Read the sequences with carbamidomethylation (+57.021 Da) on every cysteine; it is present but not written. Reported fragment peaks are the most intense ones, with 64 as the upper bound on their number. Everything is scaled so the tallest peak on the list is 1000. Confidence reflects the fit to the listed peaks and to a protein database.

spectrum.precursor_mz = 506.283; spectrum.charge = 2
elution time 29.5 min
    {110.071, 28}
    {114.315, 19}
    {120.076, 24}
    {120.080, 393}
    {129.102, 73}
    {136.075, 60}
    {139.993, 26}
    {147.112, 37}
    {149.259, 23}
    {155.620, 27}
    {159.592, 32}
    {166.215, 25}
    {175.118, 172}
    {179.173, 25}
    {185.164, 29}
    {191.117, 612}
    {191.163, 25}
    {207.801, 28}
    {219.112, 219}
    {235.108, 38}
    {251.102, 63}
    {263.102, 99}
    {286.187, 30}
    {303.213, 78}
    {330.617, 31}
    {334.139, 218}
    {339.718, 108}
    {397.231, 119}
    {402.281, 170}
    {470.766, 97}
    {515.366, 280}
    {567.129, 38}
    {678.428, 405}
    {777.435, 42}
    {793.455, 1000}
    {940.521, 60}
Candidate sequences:
1) AFDYLVKR - very high
Modifications: none | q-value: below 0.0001 | Protein match: Thiamine diphosphokinase (Fjoh_2175, A5FHW2) | Protein positions: 94-101 | Species: Flavobacterium johnsoniae | Order not fixed by the main ion series: none
Identified fragments:
* 120.080 = immonium F
* 136.075 = immonium Y
* 175.118 = y1+
* 191.117 = a2+
* 219.112 = b2+
* 235.108 = int FD-CO
* 263.102 = int FD
* 286.187 = y2-NH3+
* 303.213 = y2+
* 334.139 = b3+
* 339.718 = y5++
* 397.231 = y6++
* 402.281 = y3+
* 470.766 = y7++
* 515.366 = y4+
* 678.428 = y5+
* 793.455 = y6+
* 940.521 = y7+

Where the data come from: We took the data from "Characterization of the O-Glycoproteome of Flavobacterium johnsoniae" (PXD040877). The sample was prepared from Flavobacterium johnsoniae UW101. Sample details: strain: UW101; extract: SDS-PAGE gel bands, trypsin digest. Digestion enzyme: trypsin. These spectra were measured on Orbitrap Fusion Lumos.